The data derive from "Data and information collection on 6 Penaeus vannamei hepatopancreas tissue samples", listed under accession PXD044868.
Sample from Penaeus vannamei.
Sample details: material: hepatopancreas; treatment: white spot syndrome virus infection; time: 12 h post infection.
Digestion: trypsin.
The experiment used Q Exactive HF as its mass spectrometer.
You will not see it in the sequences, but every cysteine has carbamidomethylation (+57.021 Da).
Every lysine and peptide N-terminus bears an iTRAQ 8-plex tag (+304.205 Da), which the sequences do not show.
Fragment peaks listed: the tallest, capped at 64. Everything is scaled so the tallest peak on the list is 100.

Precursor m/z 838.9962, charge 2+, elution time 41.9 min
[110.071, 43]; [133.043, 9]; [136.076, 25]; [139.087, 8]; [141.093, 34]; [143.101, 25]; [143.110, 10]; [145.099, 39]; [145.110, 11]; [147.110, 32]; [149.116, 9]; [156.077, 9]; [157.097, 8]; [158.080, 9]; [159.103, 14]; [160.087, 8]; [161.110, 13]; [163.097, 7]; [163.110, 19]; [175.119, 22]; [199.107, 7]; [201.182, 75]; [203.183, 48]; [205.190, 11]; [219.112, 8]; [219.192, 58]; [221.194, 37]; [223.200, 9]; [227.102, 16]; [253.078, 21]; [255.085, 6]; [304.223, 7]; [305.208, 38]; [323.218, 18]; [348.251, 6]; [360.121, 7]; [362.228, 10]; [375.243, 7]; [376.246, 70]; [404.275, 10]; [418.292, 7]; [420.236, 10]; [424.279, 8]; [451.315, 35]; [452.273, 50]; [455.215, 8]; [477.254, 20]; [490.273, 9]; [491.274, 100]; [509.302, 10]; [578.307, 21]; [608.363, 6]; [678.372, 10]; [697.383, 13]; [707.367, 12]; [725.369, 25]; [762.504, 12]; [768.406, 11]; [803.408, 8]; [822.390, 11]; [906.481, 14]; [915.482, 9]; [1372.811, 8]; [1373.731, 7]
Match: FGVSGYPTLK, good
Calculated mass: 1675.9759 Da
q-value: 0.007
Protein match: Protein disulfide-isomerase (C7M84_004883, A0A423TJ95)
Residues whose order the peaks leave open: S4-Y6, P7-L9
Marked peaks:
y1+ +K 451.315
y4+ +PTL 762.504
b1+ +F 452.273
b2+ +G 509.302
b3+ +V 608.363
b6+ +SGY 915.482
a1+ 424.279
immonium Y 136.076
cleaved tag 305.208